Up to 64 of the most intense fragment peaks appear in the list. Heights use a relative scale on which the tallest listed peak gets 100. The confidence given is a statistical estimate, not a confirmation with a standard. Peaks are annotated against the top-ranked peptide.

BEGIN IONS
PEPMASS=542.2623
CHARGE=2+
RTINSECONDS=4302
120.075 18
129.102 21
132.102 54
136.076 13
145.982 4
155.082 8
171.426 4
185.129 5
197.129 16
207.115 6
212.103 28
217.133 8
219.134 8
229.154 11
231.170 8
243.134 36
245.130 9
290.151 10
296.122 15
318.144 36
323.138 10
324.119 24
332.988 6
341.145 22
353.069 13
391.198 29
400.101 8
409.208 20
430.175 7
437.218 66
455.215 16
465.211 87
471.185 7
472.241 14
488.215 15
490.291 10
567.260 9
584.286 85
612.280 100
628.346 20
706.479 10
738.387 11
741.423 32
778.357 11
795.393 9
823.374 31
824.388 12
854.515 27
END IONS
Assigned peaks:
132.102  y1
136.076  Y immonium
217.133  a2
243.134  y2-H2O
245.130  b2
318.144  internal-PGY
341.145  internal-PNE
437.218  a4
455.215  y4-NH3
465.211  b4
472.241  y4
488.215  internal-FPNE
584.286  a5
612.280  b5
823.374  b7
Sequence: FPGYFPNEL - secure
Modified residues: none
Precursor mass error: +2.5 ppm
Share of listed intensity explained: 58%
Cleavages seen: 5 of 8
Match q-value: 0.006
Neutral mass: 1082.510 Da

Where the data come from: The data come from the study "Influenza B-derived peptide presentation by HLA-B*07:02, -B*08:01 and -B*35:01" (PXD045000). Species: Homo sapiens. Sample conditions: strain: C1R.B*07:02; material: B-lymphoblastoid cells; genotype: transfected with HLA-B*07:02; treatment: uninfected; extract: HLA class I peptides immunopurified with W6/32 antibody; fraction: pool 7. Measurement was carried out with no protease digestion. Acquisition instrument: Q Exactive.